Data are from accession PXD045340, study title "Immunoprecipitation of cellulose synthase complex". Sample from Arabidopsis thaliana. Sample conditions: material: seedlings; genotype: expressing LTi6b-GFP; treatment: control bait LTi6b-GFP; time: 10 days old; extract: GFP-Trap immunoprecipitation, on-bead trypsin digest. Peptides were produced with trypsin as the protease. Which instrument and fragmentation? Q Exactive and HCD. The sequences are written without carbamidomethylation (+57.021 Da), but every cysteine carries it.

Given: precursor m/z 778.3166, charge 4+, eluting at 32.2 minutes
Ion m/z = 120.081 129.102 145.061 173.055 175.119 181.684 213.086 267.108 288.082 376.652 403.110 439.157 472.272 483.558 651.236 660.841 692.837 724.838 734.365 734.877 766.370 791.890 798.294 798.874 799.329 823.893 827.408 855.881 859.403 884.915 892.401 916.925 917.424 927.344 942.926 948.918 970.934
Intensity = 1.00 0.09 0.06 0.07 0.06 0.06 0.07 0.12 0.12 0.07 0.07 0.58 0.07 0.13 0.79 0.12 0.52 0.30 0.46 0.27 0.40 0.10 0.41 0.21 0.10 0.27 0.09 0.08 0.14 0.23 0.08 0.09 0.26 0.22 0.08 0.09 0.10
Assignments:
175.119: y1
724.838: y12 2+
483.558: y12 3+
855.881: y14 2+
948.918: y16 2+
267.108: b2
439.157: b4
651.236: b6
927.344: b8
692.837: y12-CH4SO 2+
145.061: GD-CO internal
173.055: GD internal
213.086: DP internal
288.082: DGD internal
403.110: DGDD internal
120.081: imm F
Best match: HEGDPDFEDGDDADFPM(ox)M(ox)DEGRQPLSR
How sure: 90%
Modified residues: oxidation on M17 and oxidation on M18; Formula: C127H184N36O52S2; Monoisotopic mass: 3109.2302 Da; Mass error: +2.3 ppm; Share of listed intensity explained: 53%; Cleavages seen: 8 of 26; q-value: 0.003